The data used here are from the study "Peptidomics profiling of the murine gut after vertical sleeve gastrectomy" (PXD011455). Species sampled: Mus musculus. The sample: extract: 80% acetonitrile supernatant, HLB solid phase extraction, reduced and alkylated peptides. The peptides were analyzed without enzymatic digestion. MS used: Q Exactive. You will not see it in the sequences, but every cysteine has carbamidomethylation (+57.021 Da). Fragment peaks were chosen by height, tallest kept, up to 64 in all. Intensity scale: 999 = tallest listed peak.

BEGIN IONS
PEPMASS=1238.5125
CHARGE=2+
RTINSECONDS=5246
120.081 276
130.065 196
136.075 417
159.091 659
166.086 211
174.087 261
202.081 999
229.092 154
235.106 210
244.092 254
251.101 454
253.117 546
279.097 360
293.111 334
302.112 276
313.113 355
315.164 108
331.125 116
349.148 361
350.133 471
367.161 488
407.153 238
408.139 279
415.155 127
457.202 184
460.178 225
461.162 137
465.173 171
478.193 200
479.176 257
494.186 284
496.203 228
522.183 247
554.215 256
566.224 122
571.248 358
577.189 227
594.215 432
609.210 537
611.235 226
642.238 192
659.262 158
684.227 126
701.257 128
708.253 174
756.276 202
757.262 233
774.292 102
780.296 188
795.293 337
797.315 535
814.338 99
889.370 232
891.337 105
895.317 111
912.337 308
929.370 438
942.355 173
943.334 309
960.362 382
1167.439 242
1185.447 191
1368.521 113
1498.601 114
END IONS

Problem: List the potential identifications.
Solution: IDNNNGWDSWNSLWDYENSF (99%)

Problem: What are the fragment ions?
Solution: 120.08 F immonium; 136.08 Y immonium; 159.09 W immonium; 166.09 y(1)+; 174.09 internal-NS-CO; 202.08 internal-NS; 229.09 internal-NN; 235.11 y(2)-H2O+; 244.09 internal-EN; 251.10 internal-DY-CO; 253.12 y(2)+; 279.10 internal-DY; 293.11 internal-YE; 302.11 internal-WD; 313.11 internal-ENS-H2O; 315.16 a(3)+; 331.13 internal-ENS; 349.15 y(3)-H2O+; 350.13 y(3)-NH3+; 367.16 y(3)+; 407.15 internal-YEN; 408.14 internal-DYE; 457.20 b(4)+; 465.17 internal-WDY; 478.19 y(4)-H2O+; 479.18 y(4)-NH3+; 494.19 internal-YENS; 496.20 y(4)+; 522.18 internal-DYEN; 554.22 b(5)-NH3+; 571.25 b(5)+; 594.22 internal-WDYE; 611.24 b(6)-NH3+; 642.24 y(5)-NH3+; 659.26 y(5)+; 756.28 y(6)-H2O+; 757.26 y(6)-NH3+; 774.29 y(6)+; 797.32 b(7)-NH3+; 814.34 b(7)+; 912.34 b(8)-NH3+; 929.37 b(8)+; 942.36 y(7)-H2O+; 943.33 y(7)-NH3+; 960.36 y(7)+; 1185.45 b(10)-NH3+

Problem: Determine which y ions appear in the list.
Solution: y1, y2, y3, y4, y5, y6 and y7.

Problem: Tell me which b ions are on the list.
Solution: b4, b5, b7 and b8.

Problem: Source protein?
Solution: Gastrokine-1 (Gkn1, Q9CR36), residues 51 to 70.

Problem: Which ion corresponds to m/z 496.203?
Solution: m/z 496.203 is y(4)+: the last 4 residues (ENSF), charge 1+.